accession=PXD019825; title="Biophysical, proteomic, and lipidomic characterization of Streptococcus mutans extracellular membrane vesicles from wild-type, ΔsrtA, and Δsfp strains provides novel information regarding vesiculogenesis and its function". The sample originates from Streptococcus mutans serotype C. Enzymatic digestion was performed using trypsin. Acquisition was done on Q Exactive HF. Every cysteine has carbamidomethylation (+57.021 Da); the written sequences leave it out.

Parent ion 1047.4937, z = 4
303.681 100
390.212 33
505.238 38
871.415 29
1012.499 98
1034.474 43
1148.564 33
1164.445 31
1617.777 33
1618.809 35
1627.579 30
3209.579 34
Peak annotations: 390.212: y3; 505.238: y4; 871.415: b8; 1012.499: b17 2+; 1034.474: b9; 1164.445: y9; 1617.777: b14
Proposed sequence: RSAAEQIDYIEELVN(deam)KYPIITIEDAM(ox)DENDWDGWK
Confidence: very weak, 25%
Alternative assignments: RSAAEQIDYIEELVNKYPIITIEDAM(ox)DEN(deam)DWDGWK [very weak, 5%]; something unlisted [moderate, 70%]